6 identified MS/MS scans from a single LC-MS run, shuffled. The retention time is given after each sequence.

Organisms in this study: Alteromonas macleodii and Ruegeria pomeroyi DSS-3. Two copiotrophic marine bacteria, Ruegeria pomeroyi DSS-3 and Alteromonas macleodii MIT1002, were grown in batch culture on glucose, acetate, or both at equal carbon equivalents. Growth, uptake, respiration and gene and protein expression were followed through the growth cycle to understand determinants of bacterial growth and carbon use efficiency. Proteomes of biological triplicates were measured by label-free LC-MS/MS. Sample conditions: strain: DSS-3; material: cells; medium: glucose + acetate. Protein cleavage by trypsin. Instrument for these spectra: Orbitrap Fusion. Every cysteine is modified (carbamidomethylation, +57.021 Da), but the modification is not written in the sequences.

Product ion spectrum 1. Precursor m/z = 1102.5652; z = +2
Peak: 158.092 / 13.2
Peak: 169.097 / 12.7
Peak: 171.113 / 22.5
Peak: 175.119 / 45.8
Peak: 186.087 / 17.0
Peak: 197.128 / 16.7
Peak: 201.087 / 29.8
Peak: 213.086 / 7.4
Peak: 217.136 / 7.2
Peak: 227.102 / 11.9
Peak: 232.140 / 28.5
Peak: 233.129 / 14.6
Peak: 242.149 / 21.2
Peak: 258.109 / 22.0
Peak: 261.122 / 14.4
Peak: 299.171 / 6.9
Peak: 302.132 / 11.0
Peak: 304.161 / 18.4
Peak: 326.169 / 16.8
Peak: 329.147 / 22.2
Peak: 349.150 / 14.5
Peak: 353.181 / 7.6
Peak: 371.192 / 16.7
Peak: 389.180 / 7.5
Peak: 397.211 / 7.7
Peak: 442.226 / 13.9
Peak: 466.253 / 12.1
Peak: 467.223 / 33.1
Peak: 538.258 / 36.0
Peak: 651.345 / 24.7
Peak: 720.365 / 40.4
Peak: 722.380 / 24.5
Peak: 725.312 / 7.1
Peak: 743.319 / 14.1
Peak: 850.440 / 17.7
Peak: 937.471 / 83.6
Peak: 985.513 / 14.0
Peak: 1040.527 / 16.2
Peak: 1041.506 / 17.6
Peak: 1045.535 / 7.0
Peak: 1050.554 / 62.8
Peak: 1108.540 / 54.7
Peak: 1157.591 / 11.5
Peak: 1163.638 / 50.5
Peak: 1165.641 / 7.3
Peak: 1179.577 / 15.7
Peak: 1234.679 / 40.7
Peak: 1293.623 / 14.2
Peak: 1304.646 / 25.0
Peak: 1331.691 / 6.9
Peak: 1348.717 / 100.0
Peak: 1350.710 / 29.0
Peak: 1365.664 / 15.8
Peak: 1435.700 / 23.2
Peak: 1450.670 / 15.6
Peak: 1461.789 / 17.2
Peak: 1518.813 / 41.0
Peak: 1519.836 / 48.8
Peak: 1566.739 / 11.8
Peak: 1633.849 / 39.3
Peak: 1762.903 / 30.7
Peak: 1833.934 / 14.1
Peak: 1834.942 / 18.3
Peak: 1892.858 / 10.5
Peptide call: LGAEAEDGINALLSQALAYER
Est. probability: 0.99
Assigned peaks:
y1-NH3+	158.09
b2+	171.11
y1+	175.12
internal NA	186.09
internal AE	201.09
b3+	242.15
internal GAE	258.11
internal INA	299.17
y2+	304.16
internal GAEA	329.15
b4-H2O+	353.18
b4+	371.19
b5+	442.23
y3+	467.22
y4+	538.26
y5+	651.35
y6+	722.38
b8-H2O+	725.31
b8+	743.32
y7+	850.44
y8+	937.47
y9+	1050.55
y10+	1163.64
y11+	1234.68
y12-NH3+	1331.69
y12+	1348.72
y13+	1461.79
y14+	1518.81
y15+	1633.85
y16+	1762.90
y17+	1833.93
y17+ 13C	1834.94
Retention time: 136.6 min

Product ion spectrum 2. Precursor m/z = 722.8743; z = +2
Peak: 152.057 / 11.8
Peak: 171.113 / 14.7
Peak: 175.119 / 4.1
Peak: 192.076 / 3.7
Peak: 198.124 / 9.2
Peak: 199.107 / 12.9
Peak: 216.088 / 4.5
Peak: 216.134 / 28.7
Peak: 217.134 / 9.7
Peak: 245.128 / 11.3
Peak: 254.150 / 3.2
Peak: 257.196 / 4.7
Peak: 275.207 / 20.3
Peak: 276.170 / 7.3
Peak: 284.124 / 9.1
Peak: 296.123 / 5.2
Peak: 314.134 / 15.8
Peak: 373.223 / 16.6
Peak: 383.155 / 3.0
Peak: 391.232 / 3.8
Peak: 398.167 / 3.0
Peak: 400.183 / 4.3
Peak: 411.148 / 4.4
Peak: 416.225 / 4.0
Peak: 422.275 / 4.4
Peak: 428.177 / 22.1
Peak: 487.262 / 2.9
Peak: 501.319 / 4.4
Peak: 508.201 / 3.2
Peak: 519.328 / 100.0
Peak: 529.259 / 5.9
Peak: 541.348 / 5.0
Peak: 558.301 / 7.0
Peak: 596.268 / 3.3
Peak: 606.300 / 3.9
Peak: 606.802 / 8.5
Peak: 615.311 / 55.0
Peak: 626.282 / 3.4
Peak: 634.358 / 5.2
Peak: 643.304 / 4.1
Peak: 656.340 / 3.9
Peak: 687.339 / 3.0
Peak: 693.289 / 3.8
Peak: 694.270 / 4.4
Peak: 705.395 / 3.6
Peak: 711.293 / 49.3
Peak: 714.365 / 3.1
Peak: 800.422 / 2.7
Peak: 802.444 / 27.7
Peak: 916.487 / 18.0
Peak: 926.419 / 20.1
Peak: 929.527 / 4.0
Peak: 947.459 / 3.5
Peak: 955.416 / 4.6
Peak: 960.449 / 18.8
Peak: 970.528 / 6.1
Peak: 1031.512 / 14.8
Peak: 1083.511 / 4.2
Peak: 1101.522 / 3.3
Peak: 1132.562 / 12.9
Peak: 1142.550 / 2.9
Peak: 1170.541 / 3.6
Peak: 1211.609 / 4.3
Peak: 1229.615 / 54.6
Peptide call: SKPTDNPADPFKK
Est. probability: 0.99
Assigned peaks:
b2-H2O+	198.12
b2-NH3+	199.11
b2+	216.13
internal PF-CO	217.13
internal PF	245.13
y2-H2O+	257.20
y2+	275.21
internal FK	276.17
internal PAD	284.12
internal PTD-H2O	296.12
internal PTD	314.13
internal PFK	373.22
internal DNPA	398.17
y3+	422.28
internal PTDN	428.18
y4-H2O+	501.32
y4+	519.33
b5+	529.26
internal PTDNPA	596.27
y11-H2O++	606.30
y11-NH3++	606.80
y11++	615.31
b6-NH3+	626.28
y5+	634.36
b6+	643.30
internal PADPFK	656.34
y6+	705.40
p-NH3++	714.37
y7+	802.44
y8+	916.49
b9+	926.42
y9+	1031.51
y10+	1132.56
a11+	1142.55
b11+	1170.54
y11-H2O+	1211.61
y11+	1229.62
Retention time: 41.6 min

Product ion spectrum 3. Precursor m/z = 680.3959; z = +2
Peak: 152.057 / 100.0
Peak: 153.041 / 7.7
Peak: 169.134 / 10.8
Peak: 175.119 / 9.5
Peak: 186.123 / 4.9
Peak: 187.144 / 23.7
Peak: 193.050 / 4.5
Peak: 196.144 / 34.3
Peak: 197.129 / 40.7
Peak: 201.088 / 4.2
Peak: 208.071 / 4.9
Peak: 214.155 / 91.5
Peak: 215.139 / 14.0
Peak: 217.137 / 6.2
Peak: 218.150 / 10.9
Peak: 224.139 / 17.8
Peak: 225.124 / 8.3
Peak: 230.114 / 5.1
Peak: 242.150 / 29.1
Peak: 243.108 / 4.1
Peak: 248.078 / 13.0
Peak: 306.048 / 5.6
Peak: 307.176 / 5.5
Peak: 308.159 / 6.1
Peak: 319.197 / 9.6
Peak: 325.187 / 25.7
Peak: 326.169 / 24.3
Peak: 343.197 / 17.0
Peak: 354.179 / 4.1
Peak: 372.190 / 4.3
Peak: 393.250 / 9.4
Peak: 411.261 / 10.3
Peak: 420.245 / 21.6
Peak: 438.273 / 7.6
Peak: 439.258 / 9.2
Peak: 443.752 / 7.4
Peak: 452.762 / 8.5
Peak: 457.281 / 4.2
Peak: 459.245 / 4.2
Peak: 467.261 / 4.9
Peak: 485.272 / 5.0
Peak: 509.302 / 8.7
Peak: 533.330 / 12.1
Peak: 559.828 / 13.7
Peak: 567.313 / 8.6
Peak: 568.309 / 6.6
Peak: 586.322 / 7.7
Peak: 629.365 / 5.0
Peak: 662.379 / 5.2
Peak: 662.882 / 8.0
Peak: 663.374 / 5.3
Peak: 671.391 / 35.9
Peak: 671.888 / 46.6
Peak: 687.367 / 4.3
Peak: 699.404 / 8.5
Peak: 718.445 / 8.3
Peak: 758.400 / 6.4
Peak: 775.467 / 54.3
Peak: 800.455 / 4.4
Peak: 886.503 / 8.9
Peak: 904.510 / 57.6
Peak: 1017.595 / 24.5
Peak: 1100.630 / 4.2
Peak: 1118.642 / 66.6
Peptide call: QITIEGGKITTAK
Est. probability: 0.99
Assigned peaks:
internal GK	186.12
internal IT-CO	187.14
internal IT-H2O	197.13
a2+	214.16
internal IT	215.14
y2+	218.15
b2-H2O+	224.14
b2-NH3+	225.12
b2+	242.15
y3+	319.20
b3-H2O+	325.19
b3-NH3+	326.17
b3+	343.20
internal EGGK	372.19
y4+	420.25
b4-H2O+	438.27
b4-NH3+	439.26
y9-H2O++	443.75
y9++	452.76
y10++	509.30
y5+	533.33
y11++	559.83
b5-H2O+	567.31
p-H2O++	671.39
p-NH3++	671.89
y7+	718.45
y8+	775.47
y9-H2O+	886.50
y9+	904.51
y10+	1017.60
y11-H2O+	1100.63
y11+	1118.64
Retention time: 57.1 min

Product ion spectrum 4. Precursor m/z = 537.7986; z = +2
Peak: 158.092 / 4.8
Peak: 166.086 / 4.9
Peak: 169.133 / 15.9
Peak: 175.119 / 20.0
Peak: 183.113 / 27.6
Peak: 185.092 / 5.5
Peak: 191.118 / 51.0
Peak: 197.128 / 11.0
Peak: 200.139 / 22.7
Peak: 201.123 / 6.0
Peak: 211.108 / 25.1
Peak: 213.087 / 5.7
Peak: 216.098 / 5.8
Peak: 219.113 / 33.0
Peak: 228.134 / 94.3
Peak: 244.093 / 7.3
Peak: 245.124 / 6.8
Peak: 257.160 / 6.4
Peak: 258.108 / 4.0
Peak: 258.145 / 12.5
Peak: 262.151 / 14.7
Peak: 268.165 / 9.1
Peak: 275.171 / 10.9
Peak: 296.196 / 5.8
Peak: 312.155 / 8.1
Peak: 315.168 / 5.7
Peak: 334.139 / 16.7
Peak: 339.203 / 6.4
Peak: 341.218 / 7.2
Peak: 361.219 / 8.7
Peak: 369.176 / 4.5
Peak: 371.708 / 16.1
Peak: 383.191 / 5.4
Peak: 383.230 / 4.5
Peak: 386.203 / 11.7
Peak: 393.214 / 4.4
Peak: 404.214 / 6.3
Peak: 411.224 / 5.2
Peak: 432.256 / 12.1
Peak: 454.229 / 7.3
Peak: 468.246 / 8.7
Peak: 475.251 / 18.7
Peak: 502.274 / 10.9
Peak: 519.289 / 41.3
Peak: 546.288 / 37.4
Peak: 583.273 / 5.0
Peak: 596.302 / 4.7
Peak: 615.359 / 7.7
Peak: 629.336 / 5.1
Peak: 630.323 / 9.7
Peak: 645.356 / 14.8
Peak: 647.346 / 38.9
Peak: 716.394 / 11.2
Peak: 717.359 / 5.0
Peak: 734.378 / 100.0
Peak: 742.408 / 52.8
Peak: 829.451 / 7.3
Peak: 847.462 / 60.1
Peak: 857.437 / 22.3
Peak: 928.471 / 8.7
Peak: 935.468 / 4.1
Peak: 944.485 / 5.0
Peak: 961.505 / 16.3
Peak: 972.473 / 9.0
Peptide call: LNLSQSAVSR
Est. probability: 0.99
Assigned peaks:
y1-NH3+	158.09
y1+	175.12
internal LS-H2O	183.11
a2+	200.14
internal LS	201.12
b2-NH3+	211.11
internal SQ	216.10
b2+	228.13
y2-NH3+	245.12
internal SAV	258.15
y2+	262.15
y6-H2O++	315.17
b3+	341.22
y3+	361.22
internal QSAV	386.20
b4-NH3+	411.22
y4+	432.26
y5+	519.29
y6-H2O+	629.34
y6-NH3+	630.32
y6+	647.35
y7-NH3+	717.36
y7+	734.38
y8-H2O+	829.45
y8+	847.46
y9-NH3+	944.49
y9+	961.51
Further peaks fit a co-eluting peptide: FADPVAAEQK (2+), giving b2+ 219.11, y2+ 275.17, b3+ 334.14, y3+ 404.21, y4+ 475.25, y5+ 546.29, y6+ 645.36, y7+ 742.41, y8+ 857.44, y9+ 928.47
Retention time: 53.8 min

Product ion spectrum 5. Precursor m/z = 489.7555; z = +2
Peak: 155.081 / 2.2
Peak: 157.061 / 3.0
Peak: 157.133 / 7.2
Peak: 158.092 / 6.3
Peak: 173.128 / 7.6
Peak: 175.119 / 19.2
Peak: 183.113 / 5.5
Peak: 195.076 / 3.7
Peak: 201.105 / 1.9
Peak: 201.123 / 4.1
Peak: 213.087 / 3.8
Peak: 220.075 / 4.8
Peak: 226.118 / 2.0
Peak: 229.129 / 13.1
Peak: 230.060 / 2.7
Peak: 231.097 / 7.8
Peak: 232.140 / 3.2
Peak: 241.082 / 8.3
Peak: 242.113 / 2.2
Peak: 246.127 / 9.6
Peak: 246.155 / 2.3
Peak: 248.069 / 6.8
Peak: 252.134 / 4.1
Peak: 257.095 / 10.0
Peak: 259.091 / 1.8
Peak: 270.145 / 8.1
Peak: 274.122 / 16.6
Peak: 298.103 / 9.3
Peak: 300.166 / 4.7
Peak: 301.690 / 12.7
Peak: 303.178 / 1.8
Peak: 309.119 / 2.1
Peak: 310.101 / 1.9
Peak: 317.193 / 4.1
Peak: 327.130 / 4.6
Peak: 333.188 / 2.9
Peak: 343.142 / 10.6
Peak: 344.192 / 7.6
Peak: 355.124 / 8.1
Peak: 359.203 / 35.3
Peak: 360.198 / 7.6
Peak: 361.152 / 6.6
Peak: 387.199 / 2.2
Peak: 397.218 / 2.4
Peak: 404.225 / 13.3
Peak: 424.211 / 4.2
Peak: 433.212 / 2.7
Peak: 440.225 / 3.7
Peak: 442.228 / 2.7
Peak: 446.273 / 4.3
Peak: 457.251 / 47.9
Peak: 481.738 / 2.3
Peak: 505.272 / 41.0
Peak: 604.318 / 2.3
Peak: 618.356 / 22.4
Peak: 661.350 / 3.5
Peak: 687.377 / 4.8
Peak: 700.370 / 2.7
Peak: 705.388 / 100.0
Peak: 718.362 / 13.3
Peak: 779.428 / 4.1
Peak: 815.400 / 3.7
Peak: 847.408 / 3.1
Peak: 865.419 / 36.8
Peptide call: ICSITSAAR
Est. probability: 0.99
Assigned peaks:
y1-NH3+	158.09
internal SI-CO	173.13
y1+	175.12
internal SI-H2O	183.11
internal SI	201.12
internal CS-CO	220.08
y2-NH3+	229.13
internal CS-H2O	230.06
a2+	246.13
y2+	246.16
internal CS	248.07
b2+	274.12
y3-NH3+	300.17
y3+	317.19
b3-H2O+	343.14
y7-H2O++	344.19
b3+	361.15
y4-NH3+	387.20
y4+	404.23
y8-H2O++	424.21
y8++	433.21
y5+	505.27
y6+	618.36
y7-H2O+	687.38
y7+	705.39
y8-H2O+	847.41
y8+	865.42
Further peaks fit a co-eluting peptide: EEGGFPGAGR (2+), giving y2+ 232.14, b2+ 259.09, y3+ 303.18, y4+ 360.20, y5+ 457.25, y6+ 604.32, y8+ 718.36
Retention time: 42.7 min

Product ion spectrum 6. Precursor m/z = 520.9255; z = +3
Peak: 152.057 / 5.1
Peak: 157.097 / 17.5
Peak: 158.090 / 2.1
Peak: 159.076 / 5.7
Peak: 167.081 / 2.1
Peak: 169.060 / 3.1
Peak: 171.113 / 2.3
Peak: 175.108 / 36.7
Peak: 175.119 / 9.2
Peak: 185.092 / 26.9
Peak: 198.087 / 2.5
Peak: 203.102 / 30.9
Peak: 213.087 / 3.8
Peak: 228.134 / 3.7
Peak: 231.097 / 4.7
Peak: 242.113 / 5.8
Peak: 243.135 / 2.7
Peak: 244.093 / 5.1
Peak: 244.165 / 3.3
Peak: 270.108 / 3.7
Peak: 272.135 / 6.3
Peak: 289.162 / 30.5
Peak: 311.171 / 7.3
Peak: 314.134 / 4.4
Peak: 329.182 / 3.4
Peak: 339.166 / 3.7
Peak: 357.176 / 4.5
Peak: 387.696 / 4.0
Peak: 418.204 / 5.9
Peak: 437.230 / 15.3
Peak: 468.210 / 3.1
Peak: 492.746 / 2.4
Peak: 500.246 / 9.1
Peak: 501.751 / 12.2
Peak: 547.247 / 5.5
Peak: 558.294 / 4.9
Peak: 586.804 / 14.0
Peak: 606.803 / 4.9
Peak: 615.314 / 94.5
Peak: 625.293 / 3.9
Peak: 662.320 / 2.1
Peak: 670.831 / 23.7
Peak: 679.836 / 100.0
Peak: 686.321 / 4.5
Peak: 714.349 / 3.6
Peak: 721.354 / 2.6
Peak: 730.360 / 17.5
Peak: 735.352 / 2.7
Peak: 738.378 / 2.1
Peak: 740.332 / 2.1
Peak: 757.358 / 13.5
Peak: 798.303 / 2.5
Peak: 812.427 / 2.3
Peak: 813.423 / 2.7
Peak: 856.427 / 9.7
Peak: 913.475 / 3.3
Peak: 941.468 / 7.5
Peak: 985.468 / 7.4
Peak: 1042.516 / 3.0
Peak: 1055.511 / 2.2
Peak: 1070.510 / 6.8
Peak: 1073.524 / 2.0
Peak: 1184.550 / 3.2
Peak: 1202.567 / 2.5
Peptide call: TTEGGLEVAREENR
Est. probability: 0.99
Assigned peaks:
y1-NH3+	158.09
internal GL	171.11
a2+	175.11
y1+	175.12
b2-H2O+	185.09
b2+	203.10
internal TE-H2O	213.09
internal GGL	228.13
internal TE	231.10
internal LE	243.14
internal EN	244.09
y2-NH3+	272.14
y2+	289.16
b3-H2O+	314.13
internal EGGL	357.18
y6++	387.70
y3+	418.20
y7++	437.23
y8-H2O++	492.75
y8++	501.75
y4+	547.25
y9++	558.29
y10++	586.80
y11-NH3++	606.80
y11++	615.31
y12-H2O++	670.83
y12++	679.84
y5-NH3+	686.32
y13-H2O++	721.35
y13++	730.36
y6-NH3+	757.36
y7-NH3+	856.43
y8-NH3+	985.47
Retention time: 44.2 min